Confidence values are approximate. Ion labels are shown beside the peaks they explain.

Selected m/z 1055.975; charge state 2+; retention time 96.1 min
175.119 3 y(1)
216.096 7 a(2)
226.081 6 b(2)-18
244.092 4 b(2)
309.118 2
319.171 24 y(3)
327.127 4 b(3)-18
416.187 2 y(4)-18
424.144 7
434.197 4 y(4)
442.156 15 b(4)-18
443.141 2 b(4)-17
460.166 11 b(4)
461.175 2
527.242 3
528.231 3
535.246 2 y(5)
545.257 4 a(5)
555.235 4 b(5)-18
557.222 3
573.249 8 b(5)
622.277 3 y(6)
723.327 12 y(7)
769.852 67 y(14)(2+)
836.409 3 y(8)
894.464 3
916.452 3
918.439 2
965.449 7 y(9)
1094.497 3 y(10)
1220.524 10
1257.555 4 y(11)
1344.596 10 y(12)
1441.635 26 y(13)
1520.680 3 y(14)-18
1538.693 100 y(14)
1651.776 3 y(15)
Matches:
1. ENTDLPPSYEEITSTN[+0.9840]GSR (confidence 0.99)
Calculated monoisotopic mass: 2109.9338 Da
Explained intensity: 90%
Cleavages seen: 15 of 18
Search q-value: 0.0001
Protein match: Protein PAL1 (PAL1, Q05518)
Protein positions: 159-177
Species: Saccharomyces cerevisiae

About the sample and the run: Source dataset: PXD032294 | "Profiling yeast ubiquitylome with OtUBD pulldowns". The sample material stems from Saccharomyces cerevisiae. Conditions of this sample: material: whole cell lysate, affinity pulldown eluate; medium: YPD; time: mid-exponential phase. The proteins underwent trypsin digestion. The instrument used was Q Exactive.